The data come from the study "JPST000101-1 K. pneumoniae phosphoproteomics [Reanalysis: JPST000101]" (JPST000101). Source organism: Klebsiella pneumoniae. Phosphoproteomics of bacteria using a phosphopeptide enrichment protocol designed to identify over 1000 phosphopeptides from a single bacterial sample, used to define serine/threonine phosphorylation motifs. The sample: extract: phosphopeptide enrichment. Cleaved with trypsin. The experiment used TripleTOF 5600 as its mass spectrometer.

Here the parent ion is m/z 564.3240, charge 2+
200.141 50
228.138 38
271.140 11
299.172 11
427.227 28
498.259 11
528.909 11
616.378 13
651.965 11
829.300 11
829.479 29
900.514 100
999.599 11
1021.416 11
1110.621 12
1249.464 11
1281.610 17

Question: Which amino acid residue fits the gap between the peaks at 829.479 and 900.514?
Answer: Gap of 71.035 observed, consistent with residue mass 71.037 for alanine (A).

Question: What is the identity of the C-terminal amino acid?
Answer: Residue: lysine (K).

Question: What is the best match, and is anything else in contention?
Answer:
  [Carbamidomethyl]-AVAQAQELLK | 0.85

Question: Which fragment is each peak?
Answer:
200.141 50 a2
228.138 38 b2
271.140 11 AQA internal
299.172 11 b3
427.227 28 b4
498.259 11 b5
528.909 11 ?
616.378 13 ?
651.965 11 ?
829.300 11 ?
829.479 29 y7
900.514 100 y8
999.599 11 y9
1021.416 11 ?
1110.621 12 ?
1249.464 11 ?
1281.610 17 ?

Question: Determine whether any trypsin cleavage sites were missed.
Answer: Count: 0.